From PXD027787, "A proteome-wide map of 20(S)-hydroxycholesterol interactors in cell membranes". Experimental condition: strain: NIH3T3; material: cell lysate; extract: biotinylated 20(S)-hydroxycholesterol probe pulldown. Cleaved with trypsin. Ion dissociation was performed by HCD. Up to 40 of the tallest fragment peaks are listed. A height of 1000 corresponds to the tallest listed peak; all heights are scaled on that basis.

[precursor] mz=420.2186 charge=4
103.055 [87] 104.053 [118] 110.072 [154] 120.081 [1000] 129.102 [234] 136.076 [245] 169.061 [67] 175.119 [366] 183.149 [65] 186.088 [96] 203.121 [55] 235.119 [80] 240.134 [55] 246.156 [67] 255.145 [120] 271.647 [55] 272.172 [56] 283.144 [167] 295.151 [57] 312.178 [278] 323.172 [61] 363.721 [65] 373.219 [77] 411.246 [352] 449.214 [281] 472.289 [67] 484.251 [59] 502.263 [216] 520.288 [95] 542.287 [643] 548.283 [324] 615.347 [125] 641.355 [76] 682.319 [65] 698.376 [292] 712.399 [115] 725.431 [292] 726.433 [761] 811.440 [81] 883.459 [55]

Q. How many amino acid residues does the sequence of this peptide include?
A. Number of residues: 14.

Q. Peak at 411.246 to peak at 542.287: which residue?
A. It works out to 131.041, which fits methionine (M) (residue mass 131.040).

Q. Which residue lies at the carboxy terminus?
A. It is arginine (R).

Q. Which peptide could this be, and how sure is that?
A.
1. FYKENLGQGVMVHR (confident, 99%)

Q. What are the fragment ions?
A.
104.053 → imm M
110.072 → imm H
120.081 → imm F
136.076 → imm Y
175.119 → y1
186.088 → internal GQ
271.647 → y4++
283.144 → a2
295.151 → y2-NH3
312.178 → y2
411.246 → y3
542.287 → y4
641.355 → y5
682.319 → b5
698.376 → y6
883.459 → y8

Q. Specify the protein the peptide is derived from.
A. Epoxide hydrolase 1 (Ephx1, Q9D379), residues 373 to 386.

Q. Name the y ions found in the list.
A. y1, y2, y3, y4, y5, y6 and y8.

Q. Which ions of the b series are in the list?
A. b5.

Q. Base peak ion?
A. At m/z 120.081 the ion is imm F, which denotes the immonium ion of phenylalanine.